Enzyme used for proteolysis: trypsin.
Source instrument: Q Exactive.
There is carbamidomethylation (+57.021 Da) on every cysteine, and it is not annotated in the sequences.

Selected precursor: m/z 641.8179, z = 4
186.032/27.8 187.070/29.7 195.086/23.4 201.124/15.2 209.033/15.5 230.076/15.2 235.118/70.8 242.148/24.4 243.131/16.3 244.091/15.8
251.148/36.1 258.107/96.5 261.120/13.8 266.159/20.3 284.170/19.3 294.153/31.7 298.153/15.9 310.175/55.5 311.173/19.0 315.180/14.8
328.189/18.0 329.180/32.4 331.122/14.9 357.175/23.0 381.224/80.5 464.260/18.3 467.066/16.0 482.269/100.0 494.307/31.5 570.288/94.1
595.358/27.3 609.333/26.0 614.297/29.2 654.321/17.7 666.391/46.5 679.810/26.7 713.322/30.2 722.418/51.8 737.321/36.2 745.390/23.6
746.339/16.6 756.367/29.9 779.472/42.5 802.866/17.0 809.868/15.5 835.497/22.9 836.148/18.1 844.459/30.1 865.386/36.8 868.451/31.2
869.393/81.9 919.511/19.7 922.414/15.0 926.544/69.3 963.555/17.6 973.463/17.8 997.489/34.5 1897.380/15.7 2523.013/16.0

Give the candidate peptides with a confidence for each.
HGVM(ox)TTIHSYTNDQQLLDLPHK
Match confidence: high

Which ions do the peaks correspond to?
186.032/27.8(unassigned) 187.070/29.7(unassigned) 195.086/23.4(b2) 201.124/15.2(unassigned) 209.033/15.5(unassigned) 230.076/15.2(unassigned) 235.118/70.8(unassigned) 242.148/24.4(unassigned) 243.131/16.3(unassigned) 244.091/15.8(unassigned)
251.148/36.1(unassigned) 258.107/96.5(unassigned) 261.120/13.8(unassigned) 266.159/20.3(a3) 284.170/19.3(y2) 294.153/31.7(b3) 298.153/15.9(unassigned) 310.175/55.5(unassigned) 311.173/19.0(unassigned) 315.180/14.8(unassigned)
328.189/18.0(unassigned) 329.180/32.4(unassigned) 331.122/14.9(internal TND) 357.175/23.0(unassigned) 381.224/80.5(y3) 464.260/18.3(unassigned) 467.066/16.0(unassigned) 482.269/100.0(unassigned) 494.307/31.5(y4) 570.288/94.1(unassigned)
595.358/27.3(unassigned) 609.333/26.0(y5) 614.297/29.2(unassigned) 654.321/17.7(unassigned) 666.391/46.5(unassigned) 679.810/26.7(b12++) 713.322/30.2(unassigned) 722.418/51.8(y6) 737.321/36.2(b13++) 745.390/23.6(unassigned)
746.339/16.6(unassigned) 756.367/29.9(b7) 779.472/42.5(unassigned) 802.866/17.0(unassigned) 809.868/15.5(unassigned) 835.497/22.9(y7) 836.148/18.1(unassigned) 844.459/30.1(unassigned) 865.386/36.8(b15++) 868.451/31.2(unassigned)
869.393/81.9(unassigned) 919.511/19.7(unassigned) 922.414/15.0(unassigned) 926.544/69.3(unassigned) 963.555/17.6(y8) 973.463/17.8(unassigned) 997.489/34.5(unassigned) 1897.380/15.7(unassigned) 2523.013/16.0(unassigned)

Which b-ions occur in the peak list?
b2, b3, b7, b12, b13 and b15.

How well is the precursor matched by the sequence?
The mass error is -2.5 ppm, as the calculated m/z is 641.8195.

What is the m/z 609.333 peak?
The peak at m/z 609.333 comes from y5, that is, the last 5 residues (DLPHK), charge 1+.